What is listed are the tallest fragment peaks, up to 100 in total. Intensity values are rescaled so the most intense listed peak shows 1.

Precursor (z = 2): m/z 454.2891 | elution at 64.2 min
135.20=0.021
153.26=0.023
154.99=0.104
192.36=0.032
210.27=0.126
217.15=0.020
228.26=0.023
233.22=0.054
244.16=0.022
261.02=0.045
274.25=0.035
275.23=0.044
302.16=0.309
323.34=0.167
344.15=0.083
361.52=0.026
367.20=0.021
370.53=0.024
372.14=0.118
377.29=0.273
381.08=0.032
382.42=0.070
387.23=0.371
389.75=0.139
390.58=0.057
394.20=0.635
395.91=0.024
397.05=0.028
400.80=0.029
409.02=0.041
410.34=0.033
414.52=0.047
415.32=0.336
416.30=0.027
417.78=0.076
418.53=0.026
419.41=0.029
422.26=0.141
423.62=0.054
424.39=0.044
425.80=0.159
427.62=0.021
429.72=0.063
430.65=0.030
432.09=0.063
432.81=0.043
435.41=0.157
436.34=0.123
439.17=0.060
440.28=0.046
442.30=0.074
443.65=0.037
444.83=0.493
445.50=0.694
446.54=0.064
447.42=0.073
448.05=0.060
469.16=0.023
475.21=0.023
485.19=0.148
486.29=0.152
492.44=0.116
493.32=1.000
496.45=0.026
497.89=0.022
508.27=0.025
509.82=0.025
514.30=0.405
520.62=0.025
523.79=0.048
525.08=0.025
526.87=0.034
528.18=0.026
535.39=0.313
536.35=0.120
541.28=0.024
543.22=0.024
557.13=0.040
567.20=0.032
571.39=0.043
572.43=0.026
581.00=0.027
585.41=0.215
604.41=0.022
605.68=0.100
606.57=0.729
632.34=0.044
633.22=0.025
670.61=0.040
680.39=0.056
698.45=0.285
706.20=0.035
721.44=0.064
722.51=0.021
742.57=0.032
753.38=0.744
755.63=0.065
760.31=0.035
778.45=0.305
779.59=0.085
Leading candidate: GPFLVALGK[Label:13C(6)], 99%
Precursor mass error: +0.3 ppm
Explained intensity: 55%
Protein match: PDZ and LIM domain protein 5 (Pdlim5, Q8CI51)
Location: 424-432
Taxon: Mus musculus
Neutral mass: 906.564 Da
Peak assignments: 493.32: y5 | 753.38: y7 | 606.57: y6 | 445.50: precursor-18^2+ | 394.20: y4 | 514.30: b5 | 415.32: b4 | 302.16: b3 | 698.45: b7 | 377.29: y7^2+ or y4-17 | 585.41: b6 | 323.34: y3 | 425.80: y8^2+ | 486.29: a5 | 210.27: y2 | 154.99: b2 | 680.39: b7-18 | 274.25: a3 | 416.30: b4 isotope | 153.26: y1

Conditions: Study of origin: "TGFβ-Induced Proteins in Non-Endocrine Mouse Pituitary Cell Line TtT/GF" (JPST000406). The sample was taken from Mus musculus. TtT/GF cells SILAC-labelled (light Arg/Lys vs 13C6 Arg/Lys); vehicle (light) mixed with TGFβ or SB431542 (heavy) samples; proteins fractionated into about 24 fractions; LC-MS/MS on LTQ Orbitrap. The enzyme used for digestion was trypsin. The spectra were recorded on LTQ Orbitrap. Fragments were measured at unit resolution, so match them within 0.5 m/z.